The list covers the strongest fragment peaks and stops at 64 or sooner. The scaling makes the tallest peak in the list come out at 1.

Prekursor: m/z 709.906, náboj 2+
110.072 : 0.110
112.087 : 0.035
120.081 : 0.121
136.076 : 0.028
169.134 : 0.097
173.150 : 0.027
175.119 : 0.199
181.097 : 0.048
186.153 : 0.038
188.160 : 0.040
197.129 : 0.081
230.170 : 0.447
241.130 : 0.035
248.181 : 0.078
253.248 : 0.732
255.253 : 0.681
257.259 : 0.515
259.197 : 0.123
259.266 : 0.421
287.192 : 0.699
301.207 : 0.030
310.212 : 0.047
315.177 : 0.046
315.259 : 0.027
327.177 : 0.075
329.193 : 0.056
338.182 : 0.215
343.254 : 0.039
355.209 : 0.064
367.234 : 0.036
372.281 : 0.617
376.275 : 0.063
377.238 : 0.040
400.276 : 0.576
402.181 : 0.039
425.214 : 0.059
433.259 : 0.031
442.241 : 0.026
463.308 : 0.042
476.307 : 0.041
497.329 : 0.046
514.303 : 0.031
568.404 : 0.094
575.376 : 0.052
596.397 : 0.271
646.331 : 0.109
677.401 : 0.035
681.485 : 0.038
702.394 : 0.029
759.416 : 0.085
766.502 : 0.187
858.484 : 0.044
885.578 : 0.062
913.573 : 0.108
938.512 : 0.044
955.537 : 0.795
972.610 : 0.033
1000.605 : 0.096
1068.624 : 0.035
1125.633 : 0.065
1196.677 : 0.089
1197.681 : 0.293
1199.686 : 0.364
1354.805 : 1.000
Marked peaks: 175.119 -> y1 | 287.192 -> b1 | 400.276 -> b2 | 497.329 -> b3 | 596.397 -> b4 | 766.502 -> b6 | 913.573 -> b7 | 1000.605 -> b8 | 355.209 -> y3-CH4SO | 402.181 -> y3-NH3 | 442.241 -> y4-CH4SO | 646.331 -> y6-CH4SO | 759.416 -> y7-CH4SO | 858.484 -> y8-CH4SO | 955.537 -> y9-CH4SO | 1068.624 -> y10-CH4SO | 259.197 -> a1 | 372.281 -> a2 | 568.404 -> a4 | 885.578 -> a7 | 972.610 -> a8 | 310.212 -> int(IPV) | 367.234 -> int(PVLG) | 514.303 -> int(PVLGF) | 112.087 -> imm(R-NH3) | 120.081 -> imm(F) | 230.170 -> tag ion
Possible identities:
- [+229.1629]-GIPVLGFSPM[+15.9949]R - 99%
Monoisotopic mass: 1417.7954 Da
Intensity explained: 47%
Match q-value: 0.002
From protein: N-acyl-aliphatic-L-amino acid amidohydrolase (KIW84_022447, A0A9D4YEF2)
Residues: 531-541
Protein's organism: Pisum sativum
Neutral mass: 1417.797 Da
Residues the ladder does not order: L5-G6, P9-M10

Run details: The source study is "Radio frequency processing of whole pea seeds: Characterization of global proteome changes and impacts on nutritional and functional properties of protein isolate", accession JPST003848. Sample organism: Lathyrus oleraceus subsp. oleraceus. Sample details: material: seed protein isolate. The peptides come from proteins digested with trypsin. The instrument was Q Exactive.